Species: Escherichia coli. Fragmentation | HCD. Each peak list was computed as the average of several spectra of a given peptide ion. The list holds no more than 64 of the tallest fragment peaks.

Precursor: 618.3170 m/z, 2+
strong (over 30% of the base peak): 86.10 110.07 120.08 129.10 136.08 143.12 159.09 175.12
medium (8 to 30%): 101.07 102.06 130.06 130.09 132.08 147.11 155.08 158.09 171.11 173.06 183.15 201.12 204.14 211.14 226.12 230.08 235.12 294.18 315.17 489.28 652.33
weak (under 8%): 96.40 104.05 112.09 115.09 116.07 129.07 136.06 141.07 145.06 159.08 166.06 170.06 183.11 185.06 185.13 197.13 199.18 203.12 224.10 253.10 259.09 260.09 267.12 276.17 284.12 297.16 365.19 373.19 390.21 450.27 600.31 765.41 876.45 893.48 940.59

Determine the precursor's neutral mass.
1234.619 Da, obtained as 2 × (m/z − 1.00728).

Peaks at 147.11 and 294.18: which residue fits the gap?
The difference is 147.07, which corresponds to phenylalanine (F), residue mass 147.07.

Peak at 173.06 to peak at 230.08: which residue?
Gap: 57.02 | Match: glycine (G) | Residue mass: 57.02

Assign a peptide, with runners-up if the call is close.
DGGIQLSDGVFK, 0.99

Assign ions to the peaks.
{"86.10": "imm. L/I", "120.08": "imm. F", "129.10": "y1-H2O", "230.08": "b3", "147.11": "y1", "294.18": "y2", "101.07": "imm. Q", "173.06": "b2", "130.09": "y1-NH3", "652.33": "y6", "260.09": "int SDG", "276.17": "y2-H2O", "765.41": "y7", "450.27": "y4", "145.06": "a2", "876.45": "y8-NH3", "893.48": "y8"}